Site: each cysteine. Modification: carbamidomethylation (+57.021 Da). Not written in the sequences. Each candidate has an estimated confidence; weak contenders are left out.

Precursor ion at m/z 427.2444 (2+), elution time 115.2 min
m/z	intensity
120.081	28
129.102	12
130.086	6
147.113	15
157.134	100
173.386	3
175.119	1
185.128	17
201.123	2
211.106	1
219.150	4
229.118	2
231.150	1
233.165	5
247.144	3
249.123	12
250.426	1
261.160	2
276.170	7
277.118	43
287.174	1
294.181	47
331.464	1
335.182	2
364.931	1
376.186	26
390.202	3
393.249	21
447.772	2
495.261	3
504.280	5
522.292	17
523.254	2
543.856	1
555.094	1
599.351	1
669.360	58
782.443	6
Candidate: AIFEVFK (prob. 99%)
PTMs: none | Formula: C43H64N8O10 | Calculated mass: 852.4745 Da | Intensity explained: 96% | Neutral mass: 852.474 Da
Peak labels:
147.113 y1 +K
294.181 y2 +F
393.249 y3 +V
522.292 y4 +E
669.360 y5 +F
335.182 y5^2
782.443 y6 +I
185.128 b2 +AI
129.102 y1-18
130.086 y1-17
276.170 y2-18
504.280 y4-18
157.134 a2
201.123 int EV-28
211.106 int EV-18
219.150 int VF-28
229.118 int EV
233.165 int IF-28
247.144 int VF
249.123 int FE-28
261.160 int IF
277.118 int FE
376.186 int FEV
390.202 int IFE
523.254 int FEVF
120.081 Imm-F

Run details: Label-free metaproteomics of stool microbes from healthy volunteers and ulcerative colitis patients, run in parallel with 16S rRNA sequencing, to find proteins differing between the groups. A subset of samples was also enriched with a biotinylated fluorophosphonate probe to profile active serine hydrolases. The sample: organism: human gut microbiota; material: fecal microbes (stool). Enzymatic digestion was performed using trypsin. Tandem mass spectra were obtained on Orbitrap Fusion by means of HCD fragmentation.